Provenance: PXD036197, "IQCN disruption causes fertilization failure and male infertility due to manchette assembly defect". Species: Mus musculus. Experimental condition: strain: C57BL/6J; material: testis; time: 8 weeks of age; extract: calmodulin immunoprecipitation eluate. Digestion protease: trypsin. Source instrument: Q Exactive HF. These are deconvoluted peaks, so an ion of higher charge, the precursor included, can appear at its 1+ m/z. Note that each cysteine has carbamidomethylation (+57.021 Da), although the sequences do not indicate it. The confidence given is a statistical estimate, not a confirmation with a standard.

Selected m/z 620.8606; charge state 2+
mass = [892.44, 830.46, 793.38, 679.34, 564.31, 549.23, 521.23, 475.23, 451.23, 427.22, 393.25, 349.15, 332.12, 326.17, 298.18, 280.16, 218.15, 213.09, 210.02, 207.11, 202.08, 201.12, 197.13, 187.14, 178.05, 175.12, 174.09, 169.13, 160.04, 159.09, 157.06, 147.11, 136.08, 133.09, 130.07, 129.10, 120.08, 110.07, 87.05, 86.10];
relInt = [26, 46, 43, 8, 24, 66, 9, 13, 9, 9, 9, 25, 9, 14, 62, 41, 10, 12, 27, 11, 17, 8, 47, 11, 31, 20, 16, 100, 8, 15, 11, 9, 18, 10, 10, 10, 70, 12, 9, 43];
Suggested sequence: PVTLPDITSVAK (85%)
Precursor mass error: -0.6 ppm
Share of listed intensity explained: 43%
Bonds covered: 5 of 11
Precursor neutral mass: 1239.707 Da
Matched peaks: 86.10 imm L/I, 129.10 y1-H2O, 147.11 y1, 169.13 a2, 197.13 b2, 201.12 y2-NH3, 218.15 y2, 280.16 b3-H2O, 298.18 b3, 326.17 internal LPD, 393.25 b4-H2O, 427.22 internal TLPD, 830.46 y8